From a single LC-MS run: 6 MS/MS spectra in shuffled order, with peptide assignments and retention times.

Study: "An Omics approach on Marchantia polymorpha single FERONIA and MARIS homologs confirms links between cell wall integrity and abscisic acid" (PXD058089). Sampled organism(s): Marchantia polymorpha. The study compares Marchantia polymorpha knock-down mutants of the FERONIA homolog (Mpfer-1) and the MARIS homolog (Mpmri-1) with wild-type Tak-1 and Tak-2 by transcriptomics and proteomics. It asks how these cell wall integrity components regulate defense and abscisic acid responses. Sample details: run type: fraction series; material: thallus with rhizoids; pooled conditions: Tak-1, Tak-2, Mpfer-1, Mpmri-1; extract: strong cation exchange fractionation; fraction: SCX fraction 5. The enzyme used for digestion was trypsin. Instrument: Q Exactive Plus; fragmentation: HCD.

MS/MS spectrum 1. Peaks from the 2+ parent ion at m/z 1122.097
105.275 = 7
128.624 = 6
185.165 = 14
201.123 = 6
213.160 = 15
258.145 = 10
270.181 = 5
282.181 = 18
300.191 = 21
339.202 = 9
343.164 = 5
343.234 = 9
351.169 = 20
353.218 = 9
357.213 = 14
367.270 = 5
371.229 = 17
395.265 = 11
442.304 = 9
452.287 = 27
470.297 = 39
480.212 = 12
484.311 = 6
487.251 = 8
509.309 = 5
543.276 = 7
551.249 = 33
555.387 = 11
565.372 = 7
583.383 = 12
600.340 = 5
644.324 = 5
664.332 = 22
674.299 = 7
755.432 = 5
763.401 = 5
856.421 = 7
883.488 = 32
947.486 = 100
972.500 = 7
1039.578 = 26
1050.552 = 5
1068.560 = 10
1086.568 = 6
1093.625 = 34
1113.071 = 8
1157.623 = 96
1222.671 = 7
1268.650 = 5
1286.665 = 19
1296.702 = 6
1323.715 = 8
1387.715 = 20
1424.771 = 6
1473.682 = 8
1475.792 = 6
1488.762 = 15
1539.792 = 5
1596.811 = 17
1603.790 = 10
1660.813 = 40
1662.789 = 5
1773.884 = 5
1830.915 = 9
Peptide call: VISLGIGDTTEPIPSVIAEGM[Oxidation]K (very strong)
Annotation:
m/z 351.169: y3 +GM[Oxidation]K
m/z 480.212: y4 +E
m/z 551.249: y5 +A
m/z 664.332: y6 +I
m/z 763.401: y7 +V
m/z 947.486: y9 +PS
m/z 1157.623: y11 +PI
m/z 1286.665: y12 +E
m/z 1387.715: y13 +T
m/z 1488.762: y14 +T
m/z 1603.790: y15 +D
m/z 1660.813: y16 +G
m/z 1773.884: y17 +I
m/z 1830.915: y18 +G
m/z 972.500: y19 2+ +L
m/z 213.160: b2 +VI
m/z 300.191: b3 +S
m/z 470.297: b5 +LG
m/z 583.383: b6 +I
m/z 755.432: b8 +GD
m/z 1086.568: b11 +TTE
m/z 1296.702: b13 +PI
m/z 487.251: y5-CH4SO
m/z 883.488: y9-CH4SO
m/z 1093.625: y11-CH4SO
m/z 1222.671: y12-CH4SO
m/z 1268.650: y12-H2O
m/z 1323.715: y13-CH4SO
m/z 1424.771: y14-CH4SO
m/z 1539.792: y15-CH4SO
m/z 1596.811: y16-CH4SO
m/z 282.181: b3-H2O
m/z 395.265: b4-H2O
m/z 452.287: b5-H2O
m/z 565.372: b6-H2O
m/z 1068.560: b11-H2O
m/z 185.165: a2
m/z 442.304: a5
m/z 555.387: a6
m/z 201.123: internal-IS
m/z 258.145: internal-SLG
m/z 371.229: internal-ISLG
Recorded at 88.3 min

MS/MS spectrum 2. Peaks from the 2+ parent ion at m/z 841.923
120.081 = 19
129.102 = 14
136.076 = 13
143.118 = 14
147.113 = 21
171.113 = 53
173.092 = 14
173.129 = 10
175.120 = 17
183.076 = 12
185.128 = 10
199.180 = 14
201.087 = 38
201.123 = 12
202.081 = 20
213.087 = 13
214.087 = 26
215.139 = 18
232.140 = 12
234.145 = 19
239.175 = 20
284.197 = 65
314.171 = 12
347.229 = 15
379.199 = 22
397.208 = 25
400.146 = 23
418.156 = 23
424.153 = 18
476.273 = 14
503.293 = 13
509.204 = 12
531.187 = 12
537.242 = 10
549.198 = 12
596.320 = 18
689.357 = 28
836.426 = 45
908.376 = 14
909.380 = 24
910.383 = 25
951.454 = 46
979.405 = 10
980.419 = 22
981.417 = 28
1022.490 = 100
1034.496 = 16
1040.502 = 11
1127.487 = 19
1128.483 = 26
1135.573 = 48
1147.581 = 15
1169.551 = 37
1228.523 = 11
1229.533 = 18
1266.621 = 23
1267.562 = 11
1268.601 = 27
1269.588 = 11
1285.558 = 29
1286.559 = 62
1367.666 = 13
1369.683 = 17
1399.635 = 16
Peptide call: EALTVEQC[Carbamidomethyl]YLELSK (very strong)
Annotation:
m/z 147.113: y1 +K
m/z 234.145: y2 +S
m/z 347.229: y3 +L
m/z 476.273: y4 +E
m/z 1040.502: y8
m/z 1169.551: y9 +E
m/z 201.087: b2 +EA
m/z 314.171: b3 +L
m/z 129.102: y1-H2O
m/z 1022.490: y8-H2O
m/z 183.076: b2-H2O
m/z 397.208: b4-H2O
m/z 173.092: a2
m/z 136.076: imm. Y
Likely co-fragmented peptide: NSDTMIADFGESAIGR, charge 2, m/z 842.39; its peaks: y1 175.120, b2 202.081, y2 232.140, b4 418.156, y5 503.293, b5 549.198, y7 689.357, y8 836.426, y9 951.454, y11 1135.573, y12 1266.621, y13 1367.666
Recorded at 81.2 min

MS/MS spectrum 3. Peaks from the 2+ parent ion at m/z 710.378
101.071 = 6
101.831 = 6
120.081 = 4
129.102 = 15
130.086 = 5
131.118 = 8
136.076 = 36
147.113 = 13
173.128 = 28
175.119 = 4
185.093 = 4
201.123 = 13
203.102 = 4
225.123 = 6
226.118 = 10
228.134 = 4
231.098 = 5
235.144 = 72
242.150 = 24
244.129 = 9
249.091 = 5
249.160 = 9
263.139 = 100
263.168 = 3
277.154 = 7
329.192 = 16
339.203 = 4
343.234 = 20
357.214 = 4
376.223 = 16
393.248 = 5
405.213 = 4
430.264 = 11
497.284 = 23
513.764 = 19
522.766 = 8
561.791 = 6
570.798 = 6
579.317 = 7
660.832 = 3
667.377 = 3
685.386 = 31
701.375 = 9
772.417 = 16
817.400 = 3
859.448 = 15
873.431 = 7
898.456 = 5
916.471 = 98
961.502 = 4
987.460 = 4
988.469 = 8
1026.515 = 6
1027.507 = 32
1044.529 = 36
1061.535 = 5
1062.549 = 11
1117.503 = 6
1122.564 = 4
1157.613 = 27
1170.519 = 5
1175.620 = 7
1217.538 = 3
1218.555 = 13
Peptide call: VYLQGSSPSASPVK (very strong)
Annotation:
m/z 147.113: y1 +K
m/z 343.234: y3 +PV
m/z 430.264: y4 +S
m/z 685.386: y7 +PSA
m/z 772.417: y8 +S
m/z 859.448: y9 +S
m/z 916.471: y10 +G
m/z 1044.529: y11 +Q
m/z 522.766: y11 2+
m/z 1157.613: y12 +L
m/z 579.317: y12 2+
m/z 263.139: b2 +VY
m/z 376.223: b3 +L
m/z 129.102: y1-H2O
m/z 130.086: y1-NH3
m/z 667.377: y7-H2O
m/z 898.456: y10-H2O
m/z 1026.515: y11-H2O
m/z 1027.507: y11-NH3
m/z 513.764: y11-H2O 2+
m/z 570.798: y12-NH3 2+
m/z 235.144: a2
m/z 701.375: precursor-H2O 2+
m/z 185.093: internal-SP
m/z 242.150: internal-LQ
m/z 249.160: internal-YL-CO
m/z 277.154: internal-YL
m/z 405.213: internal-YLQ
m/z 101.071: imm. Q
m/z 136.076: imm. Y
Recorded at 46.5 min

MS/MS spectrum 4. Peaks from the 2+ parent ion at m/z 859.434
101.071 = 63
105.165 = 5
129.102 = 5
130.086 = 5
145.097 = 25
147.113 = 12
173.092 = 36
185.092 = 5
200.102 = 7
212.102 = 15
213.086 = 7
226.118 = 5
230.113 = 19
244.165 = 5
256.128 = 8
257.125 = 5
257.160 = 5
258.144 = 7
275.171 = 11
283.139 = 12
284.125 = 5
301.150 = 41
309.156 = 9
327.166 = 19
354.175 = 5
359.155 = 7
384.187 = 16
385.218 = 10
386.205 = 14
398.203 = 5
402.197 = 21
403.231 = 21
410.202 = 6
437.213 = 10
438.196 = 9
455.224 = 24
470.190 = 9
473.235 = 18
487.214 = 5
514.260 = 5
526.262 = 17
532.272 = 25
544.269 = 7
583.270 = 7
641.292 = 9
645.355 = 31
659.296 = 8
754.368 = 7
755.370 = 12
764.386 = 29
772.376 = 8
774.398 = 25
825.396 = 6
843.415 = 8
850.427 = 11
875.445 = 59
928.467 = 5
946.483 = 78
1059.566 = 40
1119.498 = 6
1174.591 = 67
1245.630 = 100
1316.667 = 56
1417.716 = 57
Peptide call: TAQTAADLATELEQQK (very strong)
Annotation:
m/z 147.113: y1 +K
m/z 275.171: y2 +Q
m/z 403.231: y3 +Q
m/z 532.272: y4 +E
m/z 645.355: y5 +L
m/z 774.398: y6 +E
m/z 875.445: y7 +T
m/z 946.483: y8 +A
m/z 1059.566: y9 +L
m/z 1174.591: y10 +D
m/z 1245.630: y11 +A
m/z 1316.667: y12 +A
m/z 1417.716: y13 +T
m/z 173.092: b2 +TA
m/z 301.150: b3 +Q
m/z 402.197: b4 +T
m/z 473.235: b5 +A
m/z 544.269: b6 +A
m/z 659.296: b7 +D
m/z 772.376: b8 +L
m/z 843.415: b9 +A
m/z 129.102: y1-H2O
m/z 130.086: y1-NH3
m/z 257.160: y2-H2O
m/z 258.144: y2-NH3
m/z 385.218: y3-H2O
m/z 386.205: y3-NH3
m/z 514.260: y4-H2O
m/z 928.467: y8-H2O
m/z 764.386: y14-H2O 2+
m/z 283.139: b3-H2O
m/z 284.125: b3-NH3
m/z 384.187: b4-H2O
m/z 455.224: b5-H2O
m/z 526.262: b6-H2O
m/z 641.292: b7-H2O
m/z 754.368: b8-H2O
m/z 145.097: a2
m/z 850.427: precursor-H2O 2+
m/z 200.102: internal-AQ
m/z 212.102: internal-QT-H2O
m/z 230.113: internal-QT
m/z 257.125: internal-QQ
m/z 359.155: internal-TAAD
m/z 101.071: imm. Q
Recorded at 74.9 min

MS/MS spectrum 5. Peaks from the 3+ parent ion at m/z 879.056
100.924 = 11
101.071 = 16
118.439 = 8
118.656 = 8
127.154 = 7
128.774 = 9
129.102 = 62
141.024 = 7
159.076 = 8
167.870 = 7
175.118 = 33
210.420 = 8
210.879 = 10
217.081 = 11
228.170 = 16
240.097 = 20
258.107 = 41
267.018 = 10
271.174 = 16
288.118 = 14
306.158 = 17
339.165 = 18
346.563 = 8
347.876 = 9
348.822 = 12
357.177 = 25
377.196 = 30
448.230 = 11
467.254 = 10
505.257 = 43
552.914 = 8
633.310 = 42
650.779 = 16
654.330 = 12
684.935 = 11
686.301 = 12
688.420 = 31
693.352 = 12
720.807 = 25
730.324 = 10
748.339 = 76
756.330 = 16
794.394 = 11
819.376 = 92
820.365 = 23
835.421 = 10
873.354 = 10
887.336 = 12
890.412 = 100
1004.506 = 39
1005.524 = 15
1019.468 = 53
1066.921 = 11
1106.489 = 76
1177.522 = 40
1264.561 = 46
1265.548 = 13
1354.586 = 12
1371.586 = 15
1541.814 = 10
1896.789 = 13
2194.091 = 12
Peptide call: EQVKPETSNDDGASASEAADQGAAMR (very strong)
Annotation:
m/z 175.118: y1 +R
m/z 306.158: y2 +M
m/z 377.196: y3 +A
m/z 448.230: y4 +A
m/z 505.257: y5 +G
m/z 633.310: y6 +Q
m/z 748.339: y7 +D
m/z 819.376: y8 +A
m/z 890.412: y9 +A
m/z 1019.468: y10 +E
m/z 1106.489: y11 +S
m/z 1177.522: y12 +A
m/z 1264.561: y13 +S
m/z 258.107: b2 +EQ
m/z 357.177: b3 +V
m/z 650.779: b12 2+
m/z 1371.586: b13 +A
m/z 686.301: b13 2+
m/z 730.324: y7-H2O
m/z 240.097: b2-H2O
m/z 339.165: b3-H2O
m/z 467.254: b4-H2O
m/z 693.352: b6-H2O
m/z 794.394: b7-H2O
m/z 1354.586: b13-NH3
m/z 720.807: b14-H2O 2+
m/z 756.330: b15-H2O 2+
m/z 159.076: internal-AS
m/z 217.081: internal-SE
m/z 228.170: internal-VK
m/z 288.118: internal-ASE
m/z 101.071: imm. Q
Recorded at 42.6 min

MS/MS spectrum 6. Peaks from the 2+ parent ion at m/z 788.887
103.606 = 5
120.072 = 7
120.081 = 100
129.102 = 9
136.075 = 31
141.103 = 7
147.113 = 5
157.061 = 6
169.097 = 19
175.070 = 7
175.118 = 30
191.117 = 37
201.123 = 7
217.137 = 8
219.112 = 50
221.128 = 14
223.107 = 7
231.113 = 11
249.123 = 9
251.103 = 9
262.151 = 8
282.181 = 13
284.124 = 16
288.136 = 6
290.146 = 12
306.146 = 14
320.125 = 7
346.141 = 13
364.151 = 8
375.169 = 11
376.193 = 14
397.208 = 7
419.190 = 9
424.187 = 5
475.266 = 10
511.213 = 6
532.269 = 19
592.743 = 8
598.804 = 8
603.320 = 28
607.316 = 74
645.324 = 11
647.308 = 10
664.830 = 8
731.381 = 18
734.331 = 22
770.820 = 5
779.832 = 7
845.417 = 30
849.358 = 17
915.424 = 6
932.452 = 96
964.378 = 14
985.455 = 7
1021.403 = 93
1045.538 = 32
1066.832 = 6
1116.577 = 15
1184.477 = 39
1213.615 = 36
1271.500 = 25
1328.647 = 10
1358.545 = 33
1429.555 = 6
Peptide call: FTDPALSNQGAVNSR (very strong)
Annotation:
m/z 175.118: y1 +R
m/z 262.151: y2 +S
m/z 376.193: y3 +N
m/z 475.266: y4 +V
m/z 603.320: y6 +GA
m/z 731.381: y7 +Q
m/z 845.417: y8 +N
m/z 932.452: y9 +S
m/z 1045.538: y10 +L
m/z 1116.577: y11 +A
m/z 1213.615: y12 +P
m/z 607.316: y12 2+
m/z 1328.647: y13 +D
m/z 664.830: y13 2+
m/z 249.123: b2 +FT
m/z 364.151: b3 +D
m/z 645.324: b6 +PAL
m/z 915.424: y9-NH3
m/z 598.804: y12-NH3 2+
m/z 231.113: b2-H2O
m/z 346.141: b3-H2O
m/z 221.128: a2
m/z 141.103: internal-PA-CO
m/z 169.097: internal-PA
m/z 201.123: internal-LS
m/z 282.181: internal-PAL
m/z 284.124: internal-DPA
m/z 397.208: internal-DPAL
m/z 120.081: imm. F
Likely co-fragmented peptide: FASSYGDDSDLEDR, charge 2, m/z 788.82; its peaks: b2 219.112, y2 290.146, b3 306.146, y3 419.190, y4 532.269, y6 734.331, y7 849.358, y8 964.378, y9 1021.403, y11 1271.500
Recorded at 50.6 min